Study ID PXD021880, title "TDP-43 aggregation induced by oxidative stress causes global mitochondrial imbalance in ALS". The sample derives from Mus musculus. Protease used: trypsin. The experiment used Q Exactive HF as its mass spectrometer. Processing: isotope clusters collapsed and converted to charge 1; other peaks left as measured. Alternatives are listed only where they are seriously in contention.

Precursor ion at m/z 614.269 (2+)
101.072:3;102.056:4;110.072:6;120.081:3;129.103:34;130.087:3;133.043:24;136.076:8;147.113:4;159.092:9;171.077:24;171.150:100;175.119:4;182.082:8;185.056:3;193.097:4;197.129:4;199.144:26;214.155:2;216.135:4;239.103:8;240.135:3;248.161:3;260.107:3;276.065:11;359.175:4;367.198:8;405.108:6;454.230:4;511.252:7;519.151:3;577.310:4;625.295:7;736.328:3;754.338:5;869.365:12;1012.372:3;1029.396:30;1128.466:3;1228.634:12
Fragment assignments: 102.056 = E immonium, 133.043 = C(cam) immonium, 136.076 = Y immonium, 171.150 = a2, 182.082 = y1, 199.144 = b2, 216.135 = int. SK, 239.103 = y2, 260.107 = int. VC(+57.02), 276.065 = int. C(+57.02)D, 359.175 = b3, 367.198 = y3, 405.108 = int. C(+57.02)DE, 454.230 = y4, 511.252 = y5, 519.151 = int. C(+57.02)DEN, 625.295 = y6, 736.328 = y7-H2O, 754.338 = y7, 869.365 = y8, 1012.372 = y9-NH3, 1029.396 = y9, 1128.466 = y10
Putative peptide: VVC(+57.02)DENGSKGY
Assignment confidence: almost certain
Competing matches: -
Elemental formula: C50H78N14O20S
Calculated mass: 1226.5238 Da
Explained intensity: 70%
Backbone bonds with an ion: 10 of 10
Specificity: one end was not made by the enzyme
Order not shown by the fragments: none